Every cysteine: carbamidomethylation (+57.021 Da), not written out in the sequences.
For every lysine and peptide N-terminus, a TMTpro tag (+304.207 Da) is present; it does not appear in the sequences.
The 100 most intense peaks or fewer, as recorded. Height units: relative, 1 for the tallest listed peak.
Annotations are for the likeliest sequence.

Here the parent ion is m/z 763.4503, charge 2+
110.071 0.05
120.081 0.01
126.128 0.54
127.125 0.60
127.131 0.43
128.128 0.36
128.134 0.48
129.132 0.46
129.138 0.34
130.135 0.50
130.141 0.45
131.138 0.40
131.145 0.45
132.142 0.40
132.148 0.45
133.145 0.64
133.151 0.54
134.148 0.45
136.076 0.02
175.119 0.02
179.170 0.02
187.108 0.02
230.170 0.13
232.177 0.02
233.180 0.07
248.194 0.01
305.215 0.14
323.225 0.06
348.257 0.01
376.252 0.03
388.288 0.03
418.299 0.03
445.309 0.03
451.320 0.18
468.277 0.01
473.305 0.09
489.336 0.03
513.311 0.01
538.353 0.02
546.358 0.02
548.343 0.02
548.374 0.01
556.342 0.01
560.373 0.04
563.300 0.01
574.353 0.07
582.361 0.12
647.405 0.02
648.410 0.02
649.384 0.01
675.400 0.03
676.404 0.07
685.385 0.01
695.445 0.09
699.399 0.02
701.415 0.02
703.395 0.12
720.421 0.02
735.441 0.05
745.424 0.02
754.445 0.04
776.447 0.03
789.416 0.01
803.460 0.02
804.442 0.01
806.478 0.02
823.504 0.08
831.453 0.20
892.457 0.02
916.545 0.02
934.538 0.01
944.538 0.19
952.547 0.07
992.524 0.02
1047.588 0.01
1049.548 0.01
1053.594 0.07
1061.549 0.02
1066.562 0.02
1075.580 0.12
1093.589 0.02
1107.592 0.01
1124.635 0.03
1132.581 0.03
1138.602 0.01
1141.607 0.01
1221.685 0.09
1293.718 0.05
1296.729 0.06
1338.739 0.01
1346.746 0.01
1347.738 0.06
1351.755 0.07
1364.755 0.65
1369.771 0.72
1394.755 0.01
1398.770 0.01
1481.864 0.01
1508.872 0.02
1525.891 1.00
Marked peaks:
ion	m/z
reporter	126.128
reporter	127.125
reporter	127.131
reporter	128.128
reporter	128.134
reporter	129.132
reporter	129.138
reporter	130.135
reporter	130.141
reporter	131.138
reporter	131.145
reporter	132.142
reporter	132.148
reporter	133.145
reporter	133.151
reporter	134.148
tag ion	305.215
a2	445.309
y1	451.320
b2	473.305
a3	546.358
b3-H2O	556.342
b3	574.353
y2	582.361
a4	675.400
b4-H2O	685.385
y3	695.445
b4	703.395
parent-H2O^2+	754.445
a5	803.460
y4-NH3	806.478
y4	823.504
b5	831.453
a6	916.545
y5-H2O	934.538
b6	944.538
y5	952.547
a7	1047.588
y6	1053.594
b7	1075.580
y7	1124.635
parent	1525.891
Likeliest peptide: PATEQLMK [near certain]
Formula: C55[13C]14H118N12[15N]4O19S | Calculated monoisotopic mass: 1524.8831 Da | Explained intensity: 78% | Backbone bonds with an ion: 7 of 7 | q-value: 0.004 | Protein match: non-specific serine/threonine protein kinase (Tnik, A0A0G2K490) | Residues: 278-285 | Species: Rattus norvegicus

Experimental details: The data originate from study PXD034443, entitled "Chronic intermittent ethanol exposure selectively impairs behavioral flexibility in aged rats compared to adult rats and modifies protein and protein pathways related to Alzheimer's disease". organism=Rattus norvegicus. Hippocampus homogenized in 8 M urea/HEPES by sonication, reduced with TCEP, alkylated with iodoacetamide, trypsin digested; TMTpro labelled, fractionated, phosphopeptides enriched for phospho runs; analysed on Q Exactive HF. The protease here was trypsin. What were the spectra measured on? Q Exactive HF.